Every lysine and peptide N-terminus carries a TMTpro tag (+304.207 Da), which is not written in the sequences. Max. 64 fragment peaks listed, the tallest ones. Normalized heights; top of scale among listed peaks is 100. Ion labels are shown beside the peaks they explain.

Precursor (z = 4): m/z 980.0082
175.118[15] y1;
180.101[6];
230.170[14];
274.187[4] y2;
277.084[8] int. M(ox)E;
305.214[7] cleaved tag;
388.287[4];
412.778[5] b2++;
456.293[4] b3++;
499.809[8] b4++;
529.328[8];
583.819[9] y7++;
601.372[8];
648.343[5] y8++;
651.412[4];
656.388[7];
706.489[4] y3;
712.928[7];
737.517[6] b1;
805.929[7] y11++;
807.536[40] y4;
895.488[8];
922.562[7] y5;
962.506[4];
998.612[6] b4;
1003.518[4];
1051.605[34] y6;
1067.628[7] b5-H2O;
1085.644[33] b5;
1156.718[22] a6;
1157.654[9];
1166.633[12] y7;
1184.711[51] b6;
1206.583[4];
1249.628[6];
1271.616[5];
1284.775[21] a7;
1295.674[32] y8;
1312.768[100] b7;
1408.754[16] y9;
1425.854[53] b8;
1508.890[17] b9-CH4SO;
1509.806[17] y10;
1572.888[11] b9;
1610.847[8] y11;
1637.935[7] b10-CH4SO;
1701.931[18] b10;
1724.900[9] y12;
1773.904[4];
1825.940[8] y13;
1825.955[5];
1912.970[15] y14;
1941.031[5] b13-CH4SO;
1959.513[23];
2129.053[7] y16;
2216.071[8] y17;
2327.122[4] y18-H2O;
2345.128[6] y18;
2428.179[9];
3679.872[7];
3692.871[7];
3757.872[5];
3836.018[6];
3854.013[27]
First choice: KSSSSVQLM(ox)ESSESTNTTIEDEDTKVR
Assignment confidence: 0.99
PTMs: oxidation on M9
Precursor mass error: -0.1 ppm
Bond coverage: 25 of 26
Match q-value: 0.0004
Source protein: Isoform Alpha KAP of Calcium/calmodulin-dependent protein kinase type II subunit alpha (Camk2a, P11798-2)
Observed mass: 3916.004 Da

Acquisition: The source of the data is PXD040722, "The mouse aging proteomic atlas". The analysed material came from Mus musculus. Experimental condition: strain: C57BL/6J; genotype: wild type; mixed in run: ages 6, 15, 24 and 30 months. The protein sample was treated with trypsin for digestion. Which instrument? Orbitrap Fusion Lumos.